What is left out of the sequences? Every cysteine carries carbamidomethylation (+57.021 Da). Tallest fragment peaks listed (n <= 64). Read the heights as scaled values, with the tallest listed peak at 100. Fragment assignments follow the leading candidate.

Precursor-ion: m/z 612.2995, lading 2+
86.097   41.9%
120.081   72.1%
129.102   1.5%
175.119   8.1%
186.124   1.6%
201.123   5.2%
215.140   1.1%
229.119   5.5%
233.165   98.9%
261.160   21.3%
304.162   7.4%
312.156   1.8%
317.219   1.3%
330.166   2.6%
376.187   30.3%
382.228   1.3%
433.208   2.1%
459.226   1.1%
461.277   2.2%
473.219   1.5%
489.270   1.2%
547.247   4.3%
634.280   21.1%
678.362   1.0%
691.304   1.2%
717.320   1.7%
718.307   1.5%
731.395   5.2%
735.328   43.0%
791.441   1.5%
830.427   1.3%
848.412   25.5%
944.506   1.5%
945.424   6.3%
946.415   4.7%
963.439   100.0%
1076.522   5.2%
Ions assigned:
ion	m/z
imm. L/I	86.097
imm. F	120.081
y1	175.119
int ID-CO	201.123
int LT	215.140
int ID	229.119
a2	233.165
b2	261.160
y2	304.162
int DLT-H2O	312.156
int DLT	330.166
b3	376.187
y3	433.208
a4	461.277
y8-H2O^2	473.219
b4	489.270
y4	547.247
y5	634.280
y6-H2O	717.320
y6-NH3	718.307
y6	735.328
y7	848.412
y8-H2O	945.424
y8-NH3	946.415
y8	963.439
y9	1076.522
Leading candidate: FIDLTSNEER
Match confidence: 99%
Runners-up: none close
Modified residues: none
Precursor mass error: +1.2 ppm
Explained intensity: 97%
Backbone bonds with an ion: 9 of 9
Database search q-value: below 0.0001
Looks chimeric with: VKHPSEIVNVGDEIAVK, 3+, precursor 612.01. Ions: y3 317.219, b6 678.362, y7 731.395, b7 791.441, y9 944.506

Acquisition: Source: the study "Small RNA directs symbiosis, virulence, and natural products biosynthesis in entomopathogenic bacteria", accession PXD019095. Derived from Photorhabdus laumondii. Peptides were produced with trypsin as the protease. Mass spectrometer: Q Exactive.